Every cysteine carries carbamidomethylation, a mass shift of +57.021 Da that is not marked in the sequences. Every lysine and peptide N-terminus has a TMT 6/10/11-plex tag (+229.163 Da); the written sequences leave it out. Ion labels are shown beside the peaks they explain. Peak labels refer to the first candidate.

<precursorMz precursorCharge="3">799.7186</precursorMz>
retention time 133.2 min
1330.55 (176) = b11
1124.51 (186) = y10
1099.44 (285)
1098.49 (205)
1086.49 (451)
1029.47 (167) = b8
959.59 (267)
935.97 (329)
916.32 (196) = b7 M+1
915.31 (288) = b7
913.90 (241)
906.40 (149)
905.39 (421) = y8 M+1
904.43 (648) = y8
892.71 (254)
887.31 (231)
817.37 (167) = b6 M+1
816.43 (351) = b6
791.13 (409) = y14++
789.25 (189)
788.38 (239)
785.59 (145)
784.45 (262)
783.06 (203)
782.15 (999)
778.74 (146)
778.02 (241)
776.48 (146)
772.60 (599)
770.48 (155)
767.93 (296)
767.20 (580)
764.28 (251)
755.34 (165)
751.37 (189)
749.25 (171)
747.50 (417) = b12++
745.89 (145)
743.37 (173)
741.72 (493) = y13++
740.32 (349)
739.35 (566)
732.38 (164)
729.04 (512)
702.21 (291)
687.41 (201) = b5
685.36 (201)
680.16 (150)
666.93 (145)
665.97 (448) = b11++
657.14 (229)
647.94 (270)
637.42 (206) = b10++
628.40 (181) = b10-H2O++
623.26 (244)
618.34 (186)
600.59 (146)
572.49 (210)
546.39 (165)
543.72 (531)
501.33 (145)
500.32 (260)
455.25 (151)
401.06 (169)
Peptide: GASLEEVNDEGYTPLM[+15.9949]EAAR (prob. 0.90)
Theoretical neutral mass: 2396.1369 Da | Error: -1.2 ppm | Matched intensity: 28% | Backbone bonds with an ion: 7 of 19 | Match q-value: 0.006 | Protein: Ankyrin repeat domain-containing protein 17 (Ankrd17, Q99NH0) | Position in protein: 486-505 | Protein's organism: Mus musculus

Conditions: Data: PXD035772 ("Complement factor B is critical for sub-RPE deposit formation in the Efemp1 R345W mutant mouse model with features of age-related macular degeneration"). Derived from Mus musculus. Digestion: trypsin. Precursors were fragmented using CID; instrument: Orbitrap Fusion Lumos. MS2 resolution: low (0.5 m/z tolerance).